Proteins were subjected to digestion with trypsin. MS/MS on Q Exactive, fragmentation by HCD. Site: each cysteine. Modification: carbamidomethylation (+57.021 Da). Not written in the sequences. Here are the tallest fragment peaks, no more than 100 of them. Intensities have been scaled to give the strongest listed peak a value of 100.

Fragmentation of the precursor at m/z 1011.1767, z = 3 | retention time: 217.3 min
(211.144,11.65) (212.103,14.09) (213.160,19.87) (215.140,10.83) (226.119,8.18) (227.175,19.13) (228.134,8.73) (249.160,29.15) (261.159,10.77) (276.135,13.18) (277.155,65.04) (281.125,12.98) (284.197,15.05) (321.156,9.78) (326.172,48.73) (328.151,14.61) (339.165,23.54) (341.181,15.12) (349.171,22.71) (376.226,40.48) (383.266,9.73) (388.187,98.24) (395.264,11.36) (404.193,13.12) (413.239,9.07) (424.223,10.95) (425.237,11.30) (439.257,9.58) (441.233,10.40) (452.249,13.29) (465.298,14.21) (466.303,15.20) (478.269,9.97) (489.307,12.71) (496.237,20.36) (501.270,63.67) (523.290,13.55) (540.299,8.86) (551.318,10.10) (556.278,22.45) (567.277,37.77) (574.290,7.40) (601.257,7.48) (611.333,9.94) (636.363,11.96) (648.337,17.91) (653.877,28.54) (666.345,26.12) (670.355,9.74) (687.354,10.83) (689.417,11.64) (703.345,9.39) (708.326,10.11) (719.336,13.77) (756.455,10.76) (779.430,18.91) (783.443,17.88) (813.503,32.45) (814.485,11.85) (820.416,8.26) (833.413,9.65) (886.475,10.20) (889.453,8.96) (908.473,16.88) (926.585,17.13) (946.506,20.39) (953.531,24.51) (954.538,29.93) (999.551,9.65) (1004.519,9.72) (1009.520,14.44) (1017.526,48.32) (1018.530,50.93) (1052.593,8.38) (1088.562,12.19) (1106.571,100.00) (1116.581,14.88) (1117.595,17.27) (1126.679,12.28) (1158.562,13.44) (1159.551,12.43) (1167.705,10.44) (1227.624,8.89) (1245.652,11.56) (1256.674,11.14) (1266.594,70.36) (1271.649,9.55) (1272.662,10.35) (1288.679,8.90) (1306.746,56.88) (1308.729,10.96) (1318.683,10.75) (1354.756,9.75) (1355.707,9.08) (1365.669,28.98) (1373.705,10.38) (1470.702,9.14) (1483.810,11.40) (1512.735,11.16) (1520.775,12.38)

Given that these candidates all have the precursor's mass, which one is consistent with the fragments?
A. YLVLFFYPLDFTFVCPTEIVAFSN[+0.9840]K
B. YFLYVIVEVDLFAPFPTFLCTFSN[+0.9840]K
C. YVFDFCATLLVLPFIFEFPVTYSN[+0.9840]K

A - YLVLFFYPLDFTFVCPTEIVAFSN[+0.9840]K.

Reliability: 0.95
Fragment assignments: y10 1106.571 | y11 1266.594 | b2 277.155 | int. PLD 326.172 | b3 376.226 | y5 567.277 | a2 249.160 | y12 1365.669 | y6 666.345 | y3 349.171 | b7 946.506 | y4 496.237 | y7 779.430 | y6-18 648.337 | b6 783.443 | y8 908.473 | int. IVA 284.197 | int. PTE 328.151 | y9 1009.520 | b4 489.307 | y10-18 1088.562 | y13 1512.735 | int. PTEI 441.233 | int. EIVA 413.239 | int. PTEIV 540.299 | int. PLDFT 574.290